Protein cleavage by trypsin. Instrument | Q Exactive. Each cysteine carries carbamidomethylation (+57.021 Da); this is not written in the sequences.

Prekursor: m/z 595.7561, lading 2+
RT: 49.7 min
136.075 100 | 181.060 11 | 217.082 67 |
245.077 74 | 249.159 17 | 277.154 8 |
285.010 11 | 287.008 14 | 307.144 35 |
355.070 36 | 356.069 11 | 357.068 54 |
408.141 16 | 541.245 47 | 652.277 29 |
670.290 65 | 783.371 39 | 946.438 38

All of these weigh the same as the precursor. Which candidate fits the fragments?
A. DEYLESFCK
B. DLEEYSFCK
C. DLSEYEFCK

A = DEYLESFCK. A count of matched b and y ions gives 7 for A, 2 for B and 1 for C.

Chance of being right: 99%
Assigned peaks:
136.075	immonium Y
217.082	a2
245.077	b2
249.159	int. YL-CO
277.154	int. YL
307.144	y2
408.141	b3
541.245	y4
652.277	y5-H2O
670.290	y5
783.371	y6
946.438	y7